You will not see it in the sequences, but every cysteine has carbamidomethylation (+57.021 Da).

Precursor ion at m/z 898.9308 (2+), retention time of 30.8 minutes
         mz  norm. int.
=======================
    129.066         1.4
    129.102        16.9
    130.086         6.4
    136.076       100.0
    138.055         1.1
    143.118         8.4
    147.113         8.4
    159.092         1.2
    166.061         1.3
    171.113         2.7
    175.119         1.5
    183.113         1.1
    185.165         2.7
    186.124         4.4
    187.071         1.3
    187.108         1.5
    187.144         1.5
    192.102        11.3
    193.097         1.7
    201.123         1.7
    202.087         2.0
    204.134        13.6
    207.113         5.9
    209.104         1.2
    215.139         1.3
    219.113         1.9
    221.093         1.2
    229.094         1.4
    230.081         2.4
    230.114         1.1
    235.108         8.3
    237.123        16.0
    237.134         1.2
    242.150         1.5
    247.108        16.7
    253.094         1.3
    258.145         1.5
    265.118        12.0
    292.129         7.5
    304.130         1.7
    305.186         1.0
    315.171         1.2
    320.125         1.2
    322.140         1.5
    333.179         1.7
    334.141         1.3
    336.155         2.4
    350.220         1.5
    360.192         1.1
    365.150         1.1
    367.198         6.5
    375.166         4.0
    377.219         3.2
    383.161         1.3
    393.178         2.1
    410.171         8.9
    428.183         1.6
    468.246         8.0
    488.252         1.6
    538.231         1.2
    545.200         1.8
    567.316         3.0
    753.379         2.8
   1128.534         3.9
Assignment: YTYAGIGGNFGEVTYGK
Confidence: very strong, 99%
Modified residues: none
Theoretical neutral mass: 1795.8417 Da
Precursor mass error: +3.0 ppm
Intensity explained: 84%
Backbone bonds with an ion: 9 of 16
Precursor neutral mass: 1795.847 Da
What each peak is: immonium Y 136.076 | y_1-H2O 129.102 | b_2-H2O 247.108 | a_2 237.123 | y_2 204.134 | b_2 265.118 | b_3-H2O 410.171 | y_1 147.113 | internal-GI-CO 143.118 | internal-YA 235.108 | y_4 468.246 | internal-YAG 292.129 | y_3 367.198 | y_1-NH3 130.086 | internal-YA-CO 207.113 | y_2-H2O 186.124 | y_11 1128.534 | y_5 567.316 | y_7 753.379 | internal-GI 171.113 | internal-TYA 336.155 | internal-TYAG 393.178 | internal-VT 201.123 | internal-YG-CO 193.097 | internal-TYG-H2O 304.130 | b_3 428.183 | internal-TYG 322.140 | y_2-NH3 187.108 | internal-AGI 242.150 | internal-GGN 229.094 | internal-AG 129.066 | internal-GE 187.071 | internal-FGE 334.141 | b_5-H2O 538.231 | internal-YG 221.093 | internal-VT-H2O 183.113

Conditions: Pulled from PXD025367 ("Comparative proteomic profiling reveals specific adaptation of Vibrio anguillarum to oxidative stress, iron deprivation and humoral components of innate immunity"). Sample details: organism: Vibrio anguillarum. Digestion: trypsin. Mass spectrometer Q Exactive, fragmentation HCD.